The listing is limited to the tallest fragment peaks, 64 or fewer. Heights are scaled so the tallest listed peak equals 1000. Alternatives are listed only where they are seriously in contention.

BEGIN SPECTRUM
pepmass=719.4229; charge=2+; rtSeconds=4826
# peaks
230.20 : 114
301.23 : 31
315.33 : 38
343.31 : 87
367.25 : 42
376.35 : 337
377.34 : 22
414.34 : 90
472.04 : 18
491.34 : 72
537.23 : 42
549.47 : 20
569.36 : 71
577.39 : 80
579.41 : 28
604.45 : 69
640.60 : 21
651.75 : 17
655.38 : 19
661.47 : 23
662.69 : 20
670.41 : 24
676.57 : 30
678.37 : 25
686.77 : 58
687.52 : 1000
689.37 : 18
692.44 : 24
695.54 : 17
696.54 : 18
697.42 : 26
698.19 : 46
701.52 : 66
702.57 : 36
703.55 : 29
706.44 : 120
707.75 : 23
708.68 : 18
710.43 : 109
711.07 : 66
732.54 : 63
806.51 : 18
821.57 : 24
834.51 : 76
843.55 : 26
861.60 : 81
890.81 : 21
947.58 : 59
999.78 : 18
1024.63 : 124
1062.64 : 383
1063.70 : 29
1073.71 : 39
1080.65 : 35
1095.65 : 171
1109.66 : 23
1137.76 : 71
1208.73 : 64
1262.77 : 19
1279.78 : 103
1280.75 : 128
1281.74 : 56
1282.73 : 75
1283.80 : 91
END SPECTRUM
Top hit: [+229.1629]-LAYEQLDK[+229.1629] (0.99)
Mods: a TMT 6/10/11-plex tag on the N-terminus and a TMT 6/10/11-plex tag on K8; Elemental formula: C60[13C]8H110N12[15N]2O19; Precursor error: +2.2 ppm; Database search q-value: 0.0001; Order not fixed by the main ion series: none
Peak assignments: 376.35: y1; 491.34: y2; 604.45: y3; 732.54: y4; 861.60: y5; 1024.63: y6; 1095.65: y7; 343.31: b1; 414.34: b2; 577.39: b3; 706.44: b4; 834.51: b5; 947.58: b6; 1062.64: b7; 843.55: y5-H2O; 315.33: a1; 549.47: a3; 710.43: precursor-H2O²⁺; 377.34: y1 iso1; 1063.70: b7 iso1

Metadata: The sample comes from Homo sapiens. Experimental condition: run type: fraction series; strain: Jurkat; material: cells; health: T-cell acute lymphoblastic leukemia cell line; time: 4 hours; tmt channels: vehicle (DMSO) x3, ALV1 1 µM, ALV2 1 µM; fraction: 8. Proteins were digested with trypsin. The measurements used Orbitrap Fusion Lumos as the mass spectrometer and CID for fragmentation. Low-resolution MS/MS; allow 0.5 m/z on fragment masses.